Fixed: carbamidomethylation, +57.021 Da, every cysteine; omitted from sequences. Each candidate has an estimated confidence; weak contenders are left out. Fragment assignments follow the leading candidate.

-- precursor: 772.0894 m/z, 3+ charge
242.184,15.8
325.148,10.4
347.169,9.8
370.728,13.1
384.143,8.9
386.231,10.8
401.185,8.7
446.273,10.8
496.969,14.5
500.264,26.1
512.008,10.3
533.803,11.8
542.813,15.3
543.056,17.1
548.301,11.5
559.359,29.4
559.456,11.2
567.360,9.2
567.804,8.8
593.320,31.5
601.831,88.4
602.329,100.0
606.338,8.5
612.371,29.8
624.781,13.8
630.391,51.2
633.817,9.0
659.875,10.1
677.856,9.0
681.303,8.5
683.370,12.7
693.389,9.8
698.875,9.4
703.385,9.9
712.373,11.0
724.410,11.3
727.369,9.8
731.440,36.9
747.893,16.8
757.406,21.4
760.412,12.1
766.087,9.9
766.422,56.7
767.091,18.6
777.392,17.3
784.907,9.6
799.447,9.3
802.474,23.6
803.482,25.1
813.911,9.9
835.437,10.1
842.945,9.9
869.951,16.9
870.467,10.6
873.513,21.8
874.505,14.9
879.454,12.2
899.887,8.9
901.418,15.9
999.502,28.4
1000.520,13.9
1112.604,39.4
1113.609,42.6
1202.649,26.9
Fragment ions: 242.184 b2, 401.185 internal PTMA, 446.273 y4, 500.264 b9^2, 548.301 b10-NH3^2, 559.359 y5, 593.320 y12-NH3^2, 601.831 y12^2, 602.329 y12^2 M+1, 612.371 b6, 630.391 y6, 712.373 b13-H2O^2, 731.440 y7, 747.893 b14-H2O^2, 766.087 p-H2O^3, 766.422 p-NH3^3, 802.474 y8, 842.945 b16^2, 869.951 b17-NH3^2, 873.513 y9, 1112.604 b10, 1113.609 b10 M+1, 1202.649 y12
Candidate sequences:
1. LKAAEVWNSIPTMAATAIASIR (confidence 0.90)
Formula: C103H172N28O30S | Intensity explained: 58% | Backbone bonds with an ion: 10 of 21 | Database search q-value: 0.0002 | Protein match: Tapemeasure protein (22, Q9B099) | Location: 390-411 | Species: Mycobacterium phage | Order not fixed by the main ion series: L1-K2, A3-V6, W7-S9, P11-M13, A19-R22

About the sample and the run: This sample is of Mycobacterium phage Bxb1 origin. Recorded for this sample: material: purified phage particles; extract: SDS lysate, S-trap tryptic digest. enzyme=trypsin. Acquisition instrument: timsTOF Pro 2.